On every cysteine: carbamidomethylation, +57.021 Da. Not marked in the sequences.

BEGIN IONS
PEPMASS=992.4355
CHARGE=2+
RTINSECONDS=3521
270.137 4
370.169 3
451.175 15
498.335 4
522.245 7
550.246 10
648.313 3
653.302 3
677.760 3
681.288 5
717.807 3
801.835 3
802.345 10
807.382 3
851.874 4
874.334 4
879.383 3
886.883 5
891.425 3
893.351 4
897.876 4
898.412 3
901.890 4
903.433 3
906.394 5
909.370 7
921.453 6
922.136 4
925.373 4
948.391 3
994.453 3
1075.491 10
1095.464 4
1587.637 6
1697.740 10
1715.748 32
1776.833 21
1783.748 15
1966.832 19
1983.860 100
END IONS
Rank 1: TAYDVMNNWGANHGAISY
Est. probability: 0.99
Mass error: -0.8 ppm | Cleavages seen: 9 of 17 | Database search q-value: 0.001 | Observed mass: 1982.856 Da | Termini: one end was not made by the enzyme | Order not shown by the fragments: T1-A2, Y3-D4, G10-A15
Peak assignments: b(4) = 451.175 | b(5) = 550.246 | b(6) = 681.288 | y(13)++ = 717.807 | b(15)++ = 801.835 | y(16)-NH3++ = 897.876 | b(17)++ = 901.890 | y(16)++ = 906.394 | b(8) = 909.370 | y(10) = 1075.491 | b(9) = 1095.464 | b(16)-H2O = 1697.740 | b(16) = 1715.748 | prec = 1983.860

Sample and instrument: Digestion of the proteins employed trypsin.